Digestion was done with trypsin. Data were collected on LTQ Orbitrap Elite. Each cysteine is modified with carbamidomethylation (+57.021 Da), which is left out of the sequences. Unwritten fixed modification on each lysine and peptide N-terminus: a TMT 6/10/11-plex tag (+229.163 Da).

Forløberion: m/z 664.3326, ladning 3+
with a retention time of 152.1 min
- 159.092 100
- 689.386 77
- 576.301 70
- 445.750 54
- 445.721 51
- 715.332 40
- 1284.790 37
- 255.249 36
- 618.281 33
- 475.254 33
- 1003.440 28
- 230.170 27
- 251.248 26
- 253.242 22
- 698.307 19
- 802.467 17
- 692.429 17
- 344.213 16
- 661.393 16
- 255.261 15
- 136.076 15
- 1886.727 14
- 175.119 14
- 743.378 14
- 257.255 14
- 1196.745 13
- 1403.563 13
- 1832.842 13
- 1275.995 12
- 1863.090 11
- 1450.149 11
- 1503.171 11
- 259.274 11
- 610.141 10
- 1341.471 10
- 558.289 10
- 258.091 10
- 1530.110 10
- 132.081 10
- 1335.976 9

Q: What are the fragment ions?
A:
175.12,y1 +R
618.28,y4 +PCW
715.33,y5 +P
1003.44,y9
344.21,b1 +N
475.25,b2 +M
576.30,b3 +T
689.39,b4 +L
802.47,b5 +L
698.31,y5-NH3
558.29,b3-H2O
661.39,a4
258.09,internal PC
159.09,immonium W
230.17,tag ion

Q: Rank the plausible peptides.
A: NMTLLWGSGSPPCWR
Conf.: 0.99

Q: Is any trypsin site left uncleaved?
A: No, none.